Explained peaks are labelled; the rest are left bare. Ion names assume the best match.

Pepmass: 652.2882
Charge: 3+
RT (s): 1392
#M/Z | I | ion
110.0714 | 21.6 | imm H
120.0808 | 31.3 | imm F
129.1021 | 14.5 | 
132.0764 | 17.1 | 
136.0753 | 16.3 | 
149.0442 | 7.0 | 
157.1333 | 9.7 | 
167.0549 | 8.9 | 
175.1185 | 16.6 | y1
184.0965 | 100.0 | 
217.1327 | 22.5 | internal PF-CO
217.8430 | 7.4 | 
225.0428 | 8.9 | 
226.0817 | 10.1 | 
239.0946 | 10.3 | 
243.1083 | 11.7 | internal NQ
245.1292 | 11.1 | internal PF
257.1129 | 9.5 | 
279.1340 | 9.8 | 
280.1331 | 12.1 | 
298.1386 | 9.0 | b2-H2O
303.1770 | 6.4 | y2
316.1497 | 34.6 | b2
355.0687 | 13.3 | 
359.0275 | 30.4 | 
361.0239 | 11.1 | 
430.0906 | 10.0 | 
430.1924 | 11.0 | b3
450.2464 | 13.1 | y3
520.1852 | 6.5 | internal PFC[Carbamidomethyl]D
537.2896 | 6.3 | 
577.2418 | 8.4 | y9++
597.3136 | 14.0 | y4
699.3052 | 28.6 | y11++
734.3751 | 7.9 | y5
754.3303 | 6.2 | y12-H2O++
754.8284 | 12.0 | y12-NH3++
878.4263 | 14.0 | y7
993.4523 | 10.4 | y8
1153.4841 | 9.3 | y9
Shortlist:
#1 SK[Succinyl]NQPFC[Carbamidomethyl]DGSHFFQR 99%
Calculated monoisotopic mass: 1953.8428 Da | Mass error: -0.0 ppm | Intensity explained: 49% | Cleavages seen: 11 of 14 | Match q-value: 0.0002 | Source protein: CDGSH iron-sulfur domain-containing protein 3, mitochondrial (Cisd3, B1AR13) | Taxon: Mus musculus

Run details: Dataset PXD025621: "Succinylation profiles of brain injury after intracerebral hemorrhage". The analysed material came from Mus musculus. Experimental condition: strain: C57BL/6; material: brain tissue; treatment: sham (saline injection); time: 3 days after surgery; extract: succinyllysine-enriched peptides. The proteins were cleaved with trypsin. Instrument and fragmentation method: Q Exactive HF, HCD.